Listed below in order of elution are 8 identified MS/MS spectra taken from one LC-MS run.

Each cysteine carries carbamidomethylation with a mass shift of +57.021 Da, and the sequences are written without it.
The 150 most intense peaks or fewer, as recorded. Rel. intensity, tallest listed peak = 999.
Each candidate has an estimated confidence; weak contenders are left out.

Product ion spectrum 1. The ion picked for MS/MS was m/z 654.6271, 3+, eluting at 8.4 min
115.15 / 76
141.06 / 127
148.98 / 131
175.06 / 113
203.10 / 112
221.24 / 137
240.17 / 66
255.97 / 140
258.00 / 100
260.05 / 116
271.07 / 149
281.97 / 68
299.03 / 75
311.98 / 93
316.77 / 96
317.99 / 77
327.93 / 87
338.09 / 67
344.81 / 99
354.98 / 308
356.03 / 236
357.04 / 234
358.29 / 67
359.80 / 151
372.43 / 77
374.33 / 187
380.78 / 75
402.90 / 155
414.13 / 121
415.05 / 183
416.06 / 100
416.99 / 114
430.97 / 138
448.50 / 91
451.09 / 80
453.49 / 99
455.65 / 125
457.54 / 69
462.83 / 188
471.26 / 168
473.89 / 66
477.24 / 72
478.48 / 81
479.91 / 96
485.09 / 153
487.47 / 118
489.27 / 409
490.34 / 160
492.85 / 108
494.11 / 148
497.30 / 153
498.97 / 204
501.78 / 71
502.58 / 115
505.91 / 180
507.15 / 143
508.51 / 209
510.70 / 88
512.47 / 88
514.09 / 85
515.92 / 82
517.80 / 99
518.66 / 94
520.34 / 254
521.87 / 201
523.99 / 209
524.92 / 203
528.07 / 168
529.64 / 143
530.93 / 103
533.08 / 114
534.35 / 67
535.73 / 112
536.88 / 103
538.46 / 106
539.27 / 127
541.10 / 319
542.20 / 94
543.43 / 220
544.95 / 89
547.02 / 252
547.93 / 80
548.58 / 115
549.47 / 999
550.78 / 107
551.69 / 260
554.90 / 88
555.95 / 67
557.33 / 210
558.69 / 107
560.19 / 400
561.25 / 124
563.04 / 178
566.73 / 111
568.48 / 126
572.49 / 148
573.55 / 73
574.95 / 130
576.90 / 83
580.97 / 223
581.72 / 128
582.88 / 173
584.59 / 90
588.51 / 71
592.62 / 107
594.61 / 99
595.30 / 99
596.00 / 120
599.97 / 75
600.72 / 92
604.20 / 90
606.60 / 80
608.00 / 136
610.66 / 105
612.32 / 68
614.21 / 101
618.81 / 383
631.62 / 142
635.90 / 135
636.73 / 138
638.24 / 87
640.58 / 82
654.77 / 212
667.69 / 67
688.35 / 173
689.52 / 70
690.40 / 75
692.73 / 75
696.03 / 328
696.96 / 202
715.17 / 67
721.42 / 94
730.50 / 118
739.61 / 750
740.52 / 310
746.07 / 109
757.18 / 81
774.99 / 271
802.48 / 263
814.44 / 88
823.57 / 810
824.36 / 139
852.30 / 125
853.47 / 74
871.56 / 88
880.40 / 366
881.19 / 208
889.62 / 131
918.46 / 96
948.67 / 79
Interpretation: SDGGPASGRGGSSSGGGAADQAR (firm)
Molecular formula: C73H120N30O34 | Bonds covered: 11 of 22 | From protein: Uncharacterized protein (BK022_03290, A0A1S1P9C9) | Protein's organism: Methylorubrum extorquens | Order not shown by the fragments: S1-D2, G8-S14, G17-A18, Q21-R23
Assigned peaks: 374.33 y3 +QAR, 489.27 y4 +D, 560.19 y5 +A, 688.35 y7 +GA, 802.48 y9 +GG, 696.03 y16++, 739.61 y17++ +S, 774.99 y18++ +A, 823.57 y19++ +P, 549.47 y19+++, 880.40 y21++ +GG, 203.10 b2 +SD, 260.05 b3 +G, 414.13 b5 +GP, 299.03 b4-H2O, 175.06 y1 or a2, 490.34 y4 isotope, 561.25 y5 isotope, 689.52 y7 isotope

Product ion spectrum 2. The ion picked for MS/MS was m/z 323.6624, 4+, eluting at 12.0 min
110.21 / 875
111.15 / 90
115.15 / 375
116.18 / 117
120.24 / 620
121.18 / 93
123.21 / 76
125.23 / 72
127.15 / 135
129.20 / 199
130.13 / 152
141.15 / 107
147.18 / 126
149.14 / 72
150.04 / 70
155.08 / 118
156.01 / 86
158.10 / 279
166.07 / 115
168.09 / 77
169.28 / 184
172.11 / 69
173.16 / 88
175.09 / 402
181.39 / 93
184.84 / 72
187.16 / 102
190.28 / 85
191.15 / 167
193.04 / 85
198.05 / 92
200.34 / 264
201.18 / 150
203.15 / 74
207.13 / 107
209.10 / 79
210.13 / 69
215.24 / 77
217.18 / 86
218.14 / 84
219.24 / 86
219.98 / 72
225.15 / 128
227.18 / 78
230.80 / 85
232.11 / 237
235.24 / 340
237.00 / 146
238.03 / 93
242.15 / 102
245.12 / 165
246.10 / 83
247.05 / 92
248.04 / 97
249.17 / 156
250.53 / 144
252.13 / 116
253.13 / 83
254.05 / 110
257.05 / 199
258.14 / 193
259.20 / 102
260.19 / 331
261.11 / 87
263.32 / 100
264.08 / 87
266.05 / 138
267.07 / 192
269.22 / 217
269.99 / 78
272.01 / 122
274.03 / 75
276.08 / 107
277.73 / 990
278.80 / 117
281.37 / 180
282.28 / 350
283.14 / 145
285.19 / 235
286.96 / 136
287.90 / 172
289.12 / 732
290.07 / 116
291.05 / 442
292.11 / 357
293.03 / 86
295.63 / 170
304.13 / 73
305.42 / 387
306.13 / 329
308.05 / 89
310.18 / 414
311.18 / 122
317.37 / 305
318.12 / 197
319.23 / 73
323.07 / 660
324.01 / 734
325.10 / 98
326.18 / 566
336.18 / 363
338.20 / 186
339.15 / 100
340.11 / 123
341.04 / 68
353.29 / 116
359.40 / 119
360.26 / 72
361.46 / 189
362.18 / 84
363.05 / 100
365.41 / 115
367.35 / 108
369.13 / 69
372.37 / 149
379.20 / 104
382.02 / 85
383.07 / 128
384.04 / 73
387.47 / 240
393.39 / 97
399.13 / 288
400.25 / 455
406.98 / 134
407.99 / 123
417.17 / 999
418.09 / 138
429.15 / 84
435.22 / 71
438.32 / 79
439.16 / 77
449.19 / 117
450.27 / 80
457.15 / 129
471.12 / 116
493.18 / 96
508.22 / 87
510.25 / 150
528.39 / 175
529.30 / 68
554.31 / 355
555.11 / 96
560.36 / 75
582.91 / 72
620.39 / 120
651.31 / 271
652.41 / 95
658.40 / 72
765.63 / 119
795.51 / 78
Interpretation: IGDHFAPHQGGR (firm)
Molecular formula: C56H82N20O16 | Bonds covered: 8 of 11 | Order not shown by the fragments: I1-D3, F5-A6
Assigned peaks: 175.09 y1 +R, 232.11 y2 +G, 289.12 y3 +G, 417.17 y4 +Q, 209.10 y4++, 554.31 y5 +H, 277.73 y5++, 651.31 y6 +P, 326.18 y6++, 435.22 y8++ +FA, 336.18 y9+++ +H, 438.32 b8++, 110.21 imm(H), 120.24 imm(F), 418.09 y4 isotope, 652.41 y6 isotope

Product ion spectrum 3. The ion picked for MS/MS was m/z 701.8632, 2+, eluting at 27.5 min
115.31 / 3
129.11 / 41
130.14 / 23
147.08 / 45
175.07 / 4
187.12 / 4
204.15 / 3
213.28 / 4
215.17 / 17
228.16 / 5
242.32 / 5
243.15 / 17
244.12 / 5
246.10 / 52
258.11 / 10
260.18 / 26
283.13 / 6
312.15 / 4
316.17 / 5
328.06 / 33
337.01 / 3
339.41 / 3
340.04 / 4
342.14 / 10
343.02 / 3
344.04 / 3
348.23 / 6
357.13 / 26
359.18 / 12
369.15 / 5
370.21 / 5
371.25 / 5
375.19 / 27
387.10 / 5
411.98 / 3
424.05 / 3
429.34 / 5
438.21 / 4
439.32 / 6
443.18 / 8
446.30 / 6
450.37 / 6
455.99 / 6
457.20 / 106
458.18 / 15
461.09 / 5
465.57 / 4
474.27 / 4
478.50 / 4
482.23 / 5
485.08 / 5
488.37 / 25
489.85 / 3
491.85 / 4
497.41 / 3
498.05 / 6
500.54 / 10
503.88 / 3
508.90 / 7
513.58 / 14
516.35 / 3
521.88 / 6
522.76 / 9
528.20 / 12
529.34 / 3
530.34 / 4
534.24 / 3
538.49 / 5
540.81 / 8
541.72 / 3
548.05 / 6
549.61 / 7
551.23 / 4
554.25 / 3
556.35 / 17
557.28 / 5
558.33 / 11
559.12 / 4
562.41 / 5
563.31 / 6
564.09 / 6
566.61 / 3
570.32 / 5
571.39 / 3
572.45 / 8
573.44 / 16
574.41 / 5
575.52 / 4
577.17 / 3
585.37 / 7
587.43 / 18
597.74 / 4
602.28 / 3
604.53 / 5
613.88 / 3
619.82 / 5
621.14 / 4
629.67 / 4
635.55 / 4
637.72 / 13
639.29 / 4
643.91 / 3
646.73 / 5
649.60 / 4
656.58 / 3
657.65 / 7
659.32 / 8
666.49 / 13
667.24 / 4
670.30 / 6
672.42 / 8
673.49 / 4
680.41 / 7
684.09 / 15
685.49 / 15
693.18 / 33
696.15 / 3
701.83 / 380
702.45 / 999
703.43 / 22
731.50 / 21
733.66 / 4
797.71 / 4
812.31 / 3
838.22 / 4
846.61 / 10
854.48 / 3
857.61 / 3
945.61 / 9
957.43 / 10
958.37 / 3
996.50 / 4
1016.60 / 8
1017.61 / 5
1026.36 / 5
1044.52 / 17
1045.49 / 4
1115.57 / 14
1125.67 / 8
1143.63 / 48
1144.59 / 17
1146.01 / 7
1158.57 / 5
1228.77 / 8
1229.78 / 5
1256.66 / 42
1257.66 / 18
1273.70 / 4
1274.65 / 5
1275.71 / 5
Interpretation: AGEEAVDRESVLK (firm)
Molecular formula: C58H99N17O23 | Bonds covered: 10 of 12 | From protein: LON peptidase substrate-binding domain-containing protein (BK022_18675, A0A1S1P367) | Protein's organism: Methylorubrum extorquens | Order not shown by the fragments: E4-A5, R8-E9
Assigned peaks: 147.08 y1 +K, 260.18 y2 +L, 446.30 y4 +SV, 731.50 y6 +RE, 846.61 y7 +D, 945.61 y8 +V, 573.44 y10++ +EA, 1274.65 y11 +E, 666.49 y12++ +G, 129.11 b2 +AG, 258.11 b3 +E, 672.42 b7, 957.43 b9 +RE, 1044.52 b10 +S, 522.76 b10++, 1143.63 b11 +V, 1256.66 b12 +L, 243.15 y2-NH3, 429.34 y4-NH3, 558.33 y5-NH3, 369.15 b4-H2O, 1115.57 a11, 693.18 parent-H2O++, 673.49 b7 isotope, 958.37 b9 isotope, 1045.49 b10 isotope, 1144.59 b11 isotope, 1257.66 b12 isotope

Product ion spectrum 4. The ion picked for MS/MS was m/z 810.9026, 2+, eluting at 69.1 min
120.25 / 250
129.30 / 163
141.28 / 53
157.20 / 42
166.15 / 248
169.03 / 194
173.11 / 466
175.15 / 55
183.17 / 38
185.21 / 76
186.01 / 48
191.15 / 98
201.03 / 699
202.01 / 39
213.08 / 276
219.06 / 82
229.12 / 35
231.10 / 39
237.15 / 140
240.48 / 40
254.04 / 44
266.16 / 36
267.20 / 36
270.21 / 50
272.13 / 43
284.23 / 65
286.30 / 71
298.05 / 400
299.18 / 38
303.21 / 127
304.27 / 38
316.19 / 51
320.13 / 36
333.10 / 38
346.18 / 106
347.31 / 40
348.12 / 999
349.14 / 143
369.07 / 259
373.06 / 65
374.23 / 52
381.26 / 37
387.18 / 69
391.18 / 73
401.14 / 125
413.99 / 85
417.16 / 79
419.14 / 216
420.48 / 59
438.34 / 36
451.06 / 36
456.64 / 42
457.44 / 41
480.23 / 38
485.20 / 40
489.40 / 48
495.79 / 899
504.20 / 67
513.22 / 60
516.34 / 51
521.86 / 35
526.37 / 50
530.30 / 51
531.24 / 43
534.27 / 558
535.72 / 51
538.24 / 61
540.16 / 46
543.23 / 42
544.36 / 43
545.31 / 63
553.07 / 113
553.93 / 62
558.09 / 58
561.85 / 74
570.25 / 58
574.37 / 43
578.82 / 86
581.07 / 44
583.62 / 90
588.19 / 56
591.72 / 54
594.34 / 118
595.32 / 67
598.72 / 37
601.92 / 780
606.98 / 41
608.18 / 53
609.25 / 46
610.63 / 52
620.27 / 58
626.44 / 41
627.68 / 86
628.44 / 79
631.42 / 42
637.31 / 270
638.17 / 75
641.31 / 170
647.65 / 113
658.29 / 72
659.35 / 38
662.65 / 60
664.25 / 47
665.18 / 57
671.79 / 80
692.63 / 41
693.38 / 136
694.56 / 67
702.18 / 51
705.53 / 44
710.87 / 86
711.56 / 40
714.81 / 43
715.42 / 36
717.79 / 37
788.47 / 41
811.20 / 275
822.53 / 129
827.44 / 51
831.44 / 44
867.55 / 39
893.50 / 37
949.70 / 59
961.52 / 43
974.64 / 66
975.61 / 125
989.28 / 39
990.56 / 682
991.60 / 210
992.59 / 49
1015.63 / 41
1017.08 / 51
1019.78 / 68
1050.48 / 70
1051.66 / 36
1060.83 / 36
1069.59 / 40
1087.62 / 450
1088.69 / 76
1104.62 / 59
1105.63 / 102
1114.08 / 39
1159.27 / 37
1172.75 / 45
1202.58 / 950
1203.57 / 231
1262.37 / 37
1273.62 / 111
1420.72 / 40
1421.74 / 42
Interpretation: TVFAPDPAEVNFASR (firm)
Molecular formula: C73H109N19O23 | Bonds covered: 12 of 14 | Order not shown by the fragments: T1-V2, A13-S14
Assigned peaks: 175.15 y1 +R, 333.10 y3 +AS, 480.23 y4 +F, 594.34 y5 +N, 693.38 y6 +V, 822.53 y7 +E, 893.50 y8 +A, 990.56 y9 +P, 495.79 y9++, 1105.63 y10 +D, 1202.58 y11 +P, 601.92 y11++, 1273.62 y12 +A, 637.31 y12++, 1420.72 y13 +F, 710.87 y13++, 201.03 b2 +TV, 348.12 b3 +F, 419.14 b4 +A, 516.34 b5 +P, 183.17 b2-H2O, 401.14 b4-H2O, 173.11 a2, 320.13 a3, 391.18 a4, 694.56 y6 isotope, 991.60 y9 isotope, 1203.57 y11 isotope, 1421.74 y13 isotope

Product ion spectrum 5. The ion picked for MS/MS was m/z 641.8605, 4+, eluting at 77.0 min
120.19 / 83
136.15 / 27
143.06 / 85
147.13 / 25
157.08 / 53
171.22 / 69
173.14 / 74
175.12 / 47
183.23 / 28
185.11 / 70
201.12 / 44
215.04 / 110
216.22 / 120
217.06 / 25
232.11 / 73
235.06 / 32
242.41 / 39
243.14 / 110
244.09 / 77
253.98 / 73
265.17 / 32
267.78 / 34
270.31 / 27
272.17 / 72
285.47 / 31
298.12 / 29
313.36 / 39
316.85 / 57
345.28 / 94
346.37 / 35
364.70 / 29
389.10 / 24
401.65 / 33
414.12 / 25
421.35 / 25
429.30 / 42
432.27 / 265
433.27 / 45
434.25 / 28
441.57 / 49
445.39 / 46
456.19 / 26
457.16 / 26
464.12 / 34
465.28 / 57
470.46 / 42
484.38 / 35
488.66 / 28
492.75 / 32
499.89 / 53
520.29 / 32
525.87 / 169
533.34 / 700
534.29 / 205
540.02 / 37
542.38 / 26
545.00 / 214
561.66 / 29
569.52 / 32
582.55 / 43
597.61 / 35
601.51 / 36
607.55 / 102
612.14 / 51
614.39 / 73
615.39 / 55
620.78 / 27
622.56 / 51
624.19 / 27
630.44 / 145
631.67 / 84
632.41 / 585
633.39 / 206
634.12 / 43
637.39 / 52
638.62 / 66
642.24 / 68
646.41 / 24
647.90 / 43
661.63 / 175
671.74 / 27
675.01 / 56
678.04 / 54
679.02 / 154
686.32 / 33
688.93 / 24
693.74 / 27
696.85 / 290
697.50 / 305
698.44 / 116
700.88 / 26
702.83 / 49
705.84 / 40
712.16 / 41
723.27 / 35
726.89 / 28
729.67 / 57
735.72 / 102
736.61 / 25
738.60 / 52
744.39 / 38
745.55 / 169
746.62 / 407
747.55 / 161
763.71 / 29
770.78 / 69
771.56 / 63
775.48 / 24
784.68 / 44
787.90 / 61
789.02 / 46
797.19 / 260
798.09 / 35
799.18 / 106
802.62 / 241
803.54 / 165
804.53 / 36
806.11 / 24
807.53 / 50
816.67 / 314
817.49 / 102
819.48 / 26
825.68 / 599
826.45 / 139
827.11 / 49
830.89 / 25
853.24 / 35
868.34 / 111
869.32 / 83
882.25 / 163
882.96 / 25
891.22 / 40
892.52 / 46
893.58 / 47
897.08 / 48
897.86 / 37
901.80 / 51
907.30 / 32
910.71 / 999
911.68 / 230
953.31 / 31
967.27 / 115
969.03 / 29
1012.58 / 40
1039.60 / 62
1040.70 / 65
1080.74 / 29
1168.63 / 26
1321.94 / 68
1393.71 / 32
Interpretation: SSSTHDALGRPLVAVTGLGIVTSLGR (firm)
Molecular formula: C110H190N34O36 | Bonds covered: 14 of 25 | Order not shown by the fragments: S1-A7, L8-R10, P11-V13, G25-R26
Assigned peaks: 232.11 y2 +GR, 345.28 y3 +L, 432.27 y4 +S, 533.34 y5 +T, 632.41 y6 +V, 745.55 y7 +I, 802.62 y8 +G, 686.32 b7, 1012.58 b10 +LGR, 661.63 b13++ +PLV, 696.85 b14++ +A, 746.62 b15++ +V, 797.19 b16++ +T, 825.68 b17++ +G, 882.25 b18++ +L, 910.71 b19++ +G, 607.55 b19+++, 816.67 b17-H2O++, 147.13 a2, 433.27 y4 isotope, 534.29 y5 isotope, 633.39 y6 isotope

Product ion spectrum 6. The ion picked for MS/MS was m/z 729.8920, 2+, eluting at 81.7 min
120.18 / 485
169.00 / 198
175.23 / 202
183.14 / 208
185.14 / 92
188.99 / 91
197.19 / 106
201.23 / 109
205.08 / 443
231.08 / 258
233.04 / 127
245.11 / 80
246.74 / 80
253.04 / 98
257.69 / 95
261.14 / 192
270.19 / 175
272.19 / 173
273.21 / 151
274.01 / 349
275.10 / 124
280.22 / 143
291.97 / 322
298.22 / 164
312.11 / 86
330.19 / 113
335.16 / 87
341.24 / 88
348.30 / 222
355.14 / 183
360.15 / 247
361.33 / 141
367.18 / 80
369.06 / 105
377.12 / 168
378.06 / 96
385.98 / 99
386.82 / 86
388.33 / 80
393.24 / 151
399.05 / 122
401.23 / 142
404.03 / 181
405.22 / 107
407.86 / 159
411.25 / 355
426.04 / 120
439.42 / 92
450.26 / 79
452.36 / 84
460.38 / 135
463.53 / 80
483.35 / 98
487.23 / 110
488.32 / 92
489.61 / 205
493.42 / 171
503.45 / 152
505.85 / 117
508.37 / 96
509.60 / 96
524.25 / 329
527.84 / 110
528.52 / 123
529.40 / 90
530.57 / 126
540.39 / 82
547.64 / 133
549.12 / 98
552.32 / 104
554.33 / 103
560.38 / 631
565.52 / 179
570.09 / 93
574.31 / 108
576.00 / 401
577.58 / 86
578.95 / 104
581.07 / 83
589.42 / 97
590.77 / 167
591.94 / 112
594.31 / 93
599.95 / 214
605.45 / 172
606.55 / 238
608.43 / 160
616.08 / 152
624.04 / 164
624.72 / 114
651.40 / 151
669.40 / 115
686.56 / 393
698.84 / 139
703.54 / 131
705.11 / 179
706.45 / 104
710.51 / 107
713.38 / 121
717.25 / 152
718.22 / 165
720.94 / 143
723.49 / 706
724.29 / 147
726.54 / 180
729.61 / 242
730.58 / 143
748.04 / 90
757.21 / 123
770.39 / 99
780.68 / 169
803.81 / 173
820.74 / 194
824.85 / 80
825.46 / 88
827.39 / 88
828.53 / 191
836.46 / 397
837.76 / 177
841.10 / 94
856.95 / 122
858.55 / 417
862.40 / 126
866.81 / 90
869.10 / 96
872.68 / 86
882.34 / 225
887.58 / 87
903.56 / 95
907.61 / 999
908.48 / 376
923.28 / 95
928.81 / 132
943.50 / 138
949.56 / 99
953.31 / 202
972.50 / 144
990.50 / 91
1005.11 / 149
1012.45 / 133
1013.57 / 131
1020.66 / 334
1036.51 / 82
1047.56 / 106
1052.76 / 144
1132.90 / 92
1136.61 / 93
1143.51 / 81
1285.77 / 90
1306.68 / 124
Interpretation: FGSFIALYGVAGTR (firm)
Molecular formula: C69H103N17O18 | Bonds covered: 9 of 13 | From protein: Lysine--tRNA ligase (lysS, A0A2N9AQG4) | Protein's organism: Methylorubrum extorquens | Order not shown by the fragments: F1-G2, V10-T13
Assigned peaks: 175.23 y1 +R, 503.45 y5, 560.38 y6 +G, 723.49 y7 +Y, 836.46 y8 +L, 907.61 y9 +A, 1020.66 y10 +I, 205.08 b2 +FG, 291.97 b3 +S, 439.42 b4 +F, 552.32 b5 +I, 605.45 b6-H2O, 411.25 a4, 524.25 a5, 720.94 parent-H2O++, 724.29 y7 isotope, 908.48 y9 isotope

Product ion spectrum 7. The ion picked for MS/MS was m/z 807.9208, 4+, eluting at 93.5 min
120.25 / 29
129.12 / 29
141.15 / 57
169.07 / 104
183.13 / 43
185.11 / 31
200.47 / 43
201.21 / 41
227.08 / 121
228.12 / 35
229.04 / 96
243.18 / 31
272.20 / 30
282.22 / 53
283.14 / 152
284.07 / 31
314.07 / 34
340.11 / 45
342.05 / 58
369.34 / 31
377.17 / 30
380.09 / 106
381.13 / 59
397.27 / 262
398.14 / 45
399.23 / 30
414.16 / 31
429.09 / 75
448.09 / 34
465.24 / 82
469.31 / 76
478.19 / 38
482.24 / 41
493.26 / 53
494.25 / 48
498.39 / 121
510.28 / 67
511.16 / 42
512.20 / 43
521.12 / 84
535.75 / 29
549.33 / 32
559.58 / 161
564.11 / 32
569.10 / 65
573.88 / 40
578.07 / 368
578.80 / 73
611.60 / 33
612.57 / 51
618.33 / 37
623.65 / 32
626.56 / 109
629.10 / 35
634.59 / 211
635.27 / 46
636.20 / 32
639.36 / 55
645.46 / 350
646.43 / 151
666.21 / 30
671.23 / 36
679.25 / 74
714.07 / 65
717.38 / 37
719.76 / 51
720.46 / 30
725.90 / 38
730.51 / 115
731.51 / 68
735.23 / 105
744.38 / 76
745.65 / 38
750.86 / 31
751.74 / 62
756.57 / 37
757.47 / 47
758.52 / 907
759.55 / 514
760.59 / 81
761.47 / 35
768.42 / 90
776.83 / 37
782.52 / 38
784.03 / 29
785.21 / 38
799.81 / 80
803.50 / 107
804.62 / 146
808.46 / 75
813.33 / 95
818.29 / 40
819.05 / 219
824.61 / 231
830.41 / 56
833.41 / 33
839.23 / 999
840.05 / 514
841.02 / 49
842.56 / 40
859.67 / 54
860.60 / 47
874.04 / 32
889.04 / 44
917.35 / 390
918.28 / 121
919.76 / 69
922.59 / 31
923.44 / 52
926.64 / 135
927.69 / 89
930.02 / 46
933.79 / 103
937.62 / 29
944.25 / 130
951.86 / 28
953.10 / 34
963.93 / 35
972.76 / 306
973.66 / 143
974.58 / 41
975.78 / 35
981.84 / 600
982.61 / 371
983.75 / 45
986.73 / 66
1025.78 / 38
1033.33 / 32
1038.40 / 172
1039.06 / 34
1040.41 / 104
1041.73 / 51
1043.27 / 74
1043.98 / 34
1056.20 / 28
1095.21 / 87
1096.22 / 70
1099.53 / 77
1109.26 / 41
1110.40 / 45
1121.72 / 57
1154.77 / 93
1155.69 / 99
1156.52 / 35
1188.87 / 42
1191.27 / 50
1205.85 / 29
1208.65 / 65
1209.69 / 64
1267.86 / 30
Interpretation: RLLDFLPANNIEGVPEIESFDDVNRLDK (firm)
Molecular formula: C143H226N38O47 | Bonds covered: 10 of 27 | Order not shown by the fragments: R1-D4, F5-L6, P7-A8, G13-V14, P15-E18, F20-K28
Assigned peaks: 1121.72 y9, 1208.65 y10 +S, 839.23 y14++, 917.35 y16++ +GV, 981.84 y17++ +E, 1038.40 y18++ +I, 1095.21 y19++ +N, 824.61 y22+++ +PAN, 498.39 b4, 758.52 b6 +FL, 380.09 b6++, 926.64 b8 +PA, 521.12 b9++ +N, 1154.77 b10 +N, 578.07 b10++, 1267.86 b11 +I, 634.59 b11++, 972.76 y17-H2O++, 645.46 y5 or b5, 730.51 a6 or y19+++, 803.50 parent-H2O++++, 120.25 imm(F), 759.55 b6 isotope, 927.69 b8 isotope

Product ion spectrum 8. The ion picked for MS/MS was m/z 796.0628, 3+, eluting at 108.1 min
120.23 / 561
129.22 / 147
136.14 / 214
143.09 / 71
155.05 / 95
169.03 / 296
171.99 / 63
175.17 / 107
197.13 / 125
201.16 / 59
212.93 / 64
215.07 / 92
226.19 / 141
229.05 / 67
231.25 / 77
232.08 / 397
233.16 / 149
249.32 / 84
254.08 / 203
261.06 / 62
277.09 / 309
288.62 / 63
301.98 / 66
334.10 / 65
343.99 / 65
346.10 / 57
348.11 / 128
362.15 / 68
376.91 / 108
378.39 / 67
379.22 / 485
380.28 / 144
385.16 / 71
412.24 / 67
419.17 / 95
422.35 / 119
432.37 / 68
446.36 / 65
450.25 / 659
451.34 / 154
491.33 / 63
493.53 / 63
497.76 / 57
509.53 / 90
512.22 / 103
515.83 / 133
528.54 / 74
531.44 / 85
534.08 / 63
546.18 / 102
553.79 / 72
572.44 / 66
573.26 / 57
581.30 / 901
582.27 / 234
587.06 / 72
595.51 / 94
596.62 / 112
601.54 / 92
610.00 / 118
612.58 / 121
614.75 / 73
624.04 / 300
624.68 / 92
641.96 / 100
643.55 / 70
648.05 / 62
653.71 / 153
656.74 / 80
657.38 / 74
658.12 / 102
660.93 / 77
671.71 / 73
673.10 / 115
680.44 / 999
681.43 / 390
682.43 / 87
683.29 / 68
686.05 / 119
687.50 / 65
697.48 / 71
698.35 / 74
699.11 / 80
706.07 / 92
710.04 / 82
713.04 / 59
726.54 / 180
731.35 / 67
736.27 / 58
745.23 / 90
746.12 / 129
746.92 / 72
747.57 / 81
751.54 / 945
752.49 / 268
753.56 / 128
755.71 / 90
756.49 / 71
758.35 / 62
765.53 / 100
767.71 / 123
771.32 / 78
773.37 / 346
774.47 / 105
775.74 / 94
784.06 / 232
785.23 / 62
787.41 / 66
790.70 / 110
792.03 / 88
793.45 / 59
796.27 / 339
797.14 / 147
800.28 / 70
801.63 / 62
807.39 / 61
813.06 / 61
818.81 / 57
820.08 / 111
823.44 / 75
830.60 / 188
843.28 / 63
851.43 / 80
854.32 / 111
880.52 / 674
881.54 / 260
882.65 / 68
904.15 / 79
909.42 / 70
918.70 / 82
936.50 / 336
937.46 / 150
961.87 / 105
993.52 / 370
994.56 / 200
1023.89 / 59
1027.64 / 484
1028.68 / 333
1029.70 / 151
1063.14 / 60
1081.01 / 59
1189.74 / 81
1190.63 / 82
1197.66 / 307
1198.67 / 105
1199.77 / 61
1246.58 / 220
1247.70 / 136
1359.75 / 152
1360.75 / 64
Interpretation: KGDETELYGPVGLFEAVMAFGR (firm)
Molecular formula: C108H164N26O33S | Bonds covered: 14 of 21 | Order not shown by the fragments: K1-L7, P10-V11
Assigned peaks: 175.17 y1 +R, 232.08 y2 +G, 379.22 y3 +F, 450.25 y4 +A, 581.30 y5 +M, 680.44 y6 +V, 751.54 y7 +A, 880.52 y8 +E, 1027.64 y9 +F, 1197.66 y11 +GL, 697.48 y13++ +PV, 807.39 y15++ +YG, 773.37 b7, 936.50 b8 +Y, 993.52 b9 +G, 1189.74 b11 +PV, 595.51 b11++, 1246.58 b12 +G, 624.04 b12++, 1359.75 b13 +L, 412.24 b4-H2O, 120.23 imm(F), 136.14 imm(Y), 380.28 y3 isotope, 451.34 y4 isotope, 582.27 y5 isotope, 681.43 y6 isotope, 752.49 y7 isotope, 774.47 b7 isotope, 881.54 y8 isotope, 937.46 b8 isotope, 994.56 b9 isotope, 1028.68 y9 isotope, 1198.67 y11 isotope, 1247.70 b12 isotope, 1360.75 b13 isotope

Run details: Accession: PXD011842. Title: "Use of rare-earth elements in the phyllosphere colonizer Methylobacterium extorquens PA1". The analysed material came from Methylorubrum extorquens PA1. Experimental condition: strain: PA1; material: bacterial cells. The peptides result from digestion with trypsin. The fragmentation method was HCD, and the measurements were made on Orbitrap Fusion. Fragment masses are of low resolution, good to about 0.5 m/z.